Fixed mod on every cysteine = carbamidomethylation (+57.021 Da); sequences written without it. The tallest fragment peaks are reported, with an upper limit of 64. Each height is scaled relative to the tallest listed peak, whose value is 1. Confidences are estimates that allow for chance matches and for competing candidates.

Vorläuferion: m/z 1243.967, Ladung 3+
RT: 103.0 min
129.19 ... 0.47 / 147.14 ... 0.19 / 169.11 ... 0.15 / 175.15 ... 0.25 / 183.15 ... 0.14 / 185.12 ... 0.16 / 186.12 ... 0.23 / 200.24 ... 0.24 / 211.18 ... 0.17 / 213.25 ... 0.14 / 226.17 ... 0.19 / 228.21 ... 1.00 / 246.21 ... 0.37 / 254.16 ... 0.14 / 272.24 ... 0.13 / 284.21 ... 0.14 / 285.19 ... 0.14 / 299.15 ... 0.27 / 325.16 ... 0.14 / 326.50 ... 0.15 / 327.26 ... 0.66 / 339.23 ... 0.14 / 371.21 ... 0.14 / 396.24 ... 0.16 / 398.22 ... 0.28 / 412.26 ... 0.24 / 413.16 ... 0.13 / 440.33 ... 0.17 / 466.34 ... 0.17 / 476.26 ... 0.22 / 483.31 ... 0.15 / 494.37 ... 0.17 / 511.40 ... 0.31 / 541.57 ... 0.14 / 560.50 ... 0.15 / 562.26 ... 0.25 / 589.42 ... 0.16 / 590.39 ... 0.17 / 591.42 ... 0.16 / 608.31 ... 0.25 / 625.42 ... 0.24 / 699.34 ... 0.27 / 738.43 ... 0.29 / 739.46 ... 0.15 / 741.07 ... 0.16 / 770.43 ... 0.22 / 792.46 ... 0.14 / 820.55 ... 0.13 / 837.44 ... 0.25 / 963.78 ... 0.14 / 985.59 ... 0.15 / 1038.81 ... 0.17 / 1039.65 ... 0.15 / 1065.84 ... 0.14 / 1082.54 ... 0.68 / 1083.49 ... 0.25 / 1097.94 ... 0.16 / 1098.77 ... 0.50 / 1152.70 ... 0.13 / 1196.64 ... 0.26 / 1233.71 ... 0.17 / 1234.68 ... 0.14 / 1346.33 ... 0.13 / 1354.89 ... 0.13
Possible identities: {"LNVLANIVGKPYSQIFSEFEGNLNPSQAHGSGDVK": "99%"}
Mods: none
Calculated monoisotopic mass: 3728.8798 Da
Backbone bonds with an ion: 18 of 34
Organism: Mycolicibacterium smegmatis
Fragment annotation:
y1: 147.14
y2: 246.21
y6: 562.26
y7: 699.34
y8: 770.43
y10: 985.59
y11: 1082.54
y12: 1196.64
y15++: 741.07
y25++: 1354.89
b2: 228.21
b3: 327.26
b4: 440.33
b5: 511.40
b6: 625.42
b7: 738.43
b8: 837.44
b11++: 560.50
y1-H2O: 129.19
b2-NH3: 211.18
b8-NH3: 820.55
a2: 200.24
a3: 299.15
a5: 483.31
b7 M+1: 739.46
y11 M+1: 1083.49

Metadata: The origin of the sample is Mycolicibacterium smegmatis. The sample: material: whole cells; medium: Middlebrook 7H9; time: mid-exponential phase (OD600 0.8); genotype: wild type. The proteins underwent trypsin digestion. Instrument | Orbitrap Fusion. The fragment scans are low resolution (about ±0.5 m/z).